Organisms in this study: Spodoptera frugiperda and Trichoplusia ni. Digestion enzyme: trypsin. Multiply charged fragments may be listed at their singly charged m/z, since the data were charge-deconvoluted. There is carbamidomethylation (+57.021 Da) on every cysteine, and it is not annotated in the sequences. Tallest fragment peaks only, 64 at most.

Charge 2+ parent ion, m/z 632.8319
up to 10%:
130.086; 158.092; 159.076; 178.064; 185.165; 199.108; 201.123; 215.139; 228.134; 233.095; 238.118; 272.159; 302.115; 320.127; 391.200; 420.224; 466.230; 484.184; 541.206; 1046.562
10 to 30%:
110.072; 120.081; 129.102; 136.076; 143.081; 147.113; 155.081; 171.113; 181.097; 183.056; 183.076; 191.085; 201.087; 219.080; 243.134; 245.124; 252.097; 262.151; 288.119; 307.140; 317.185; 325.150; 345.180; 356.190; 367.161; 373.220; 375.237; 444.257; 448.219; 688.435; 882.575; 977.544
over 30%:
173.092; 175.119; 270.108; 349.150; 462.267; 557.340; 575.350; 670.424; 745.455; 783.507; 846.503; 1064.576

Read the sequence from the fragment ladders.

Precursor m/z 632.8319, charge 2+, neutral mass 1263.649 Da.

y series | from C-terminus | start H2O + H+ (19.018):
y1 175.119: +156.101 = R
y2 262.151: +87.032 = S
y3 375.237: +113.086 = L/I
y4 462.267: +87.030 = S
y5 575.350: +113.083 = L/I
y6 688.435: +113.085 = L/I
y7 745.455: +57.020 = G
y8 846.503: +101.048 = T
y9 977.544: +131.041 = M
y10 1064.576: +87.032 = S
From the last y ion up to MH+: 200.08 = a gap (could be A + E, in either order)

b ions: N-terminus first, starting mass one proton (1.007):
b2 201.087: +200.080 = a gap (could be A + E, in either order)
b3 288.119: +87.032 = S

Result: [200.080 Da]SMTGLLSLSR, incomplete where a mass is shown. L = Leu or Ile.

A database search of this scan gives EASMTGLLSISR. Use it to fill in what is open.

Gap 200.080 -> EA (200.080)
Calculated mass 1263.649 Da; observed 1263.649 Da.

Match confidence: 0.99
Peak labels:
y7 745.455
y8 846.503
y5 575.350
y4 462.267
b3-H2O 270.108
a2 173.092
y10 1064.576
y1 175.119
y6-H2O 670.424
y5-H2O 557.340
y9 977.544
b2-H2O 183.076
b3 288.119
b2 201.087
y4-H2O 444.257
y6 688.435
y2 262.151
SM-CO internal 191.085
GL internal 171.113
y2-NH3 245.124
y3 375.237
SM internal 219.080
LS internal 201.123
SMT-H2O internal 302.115
MT internal 233.095
TGL internal 272.159
AS internal 159.076
y10-H2O 1046.562
SMT internal 320.127
y1-NH3 158.092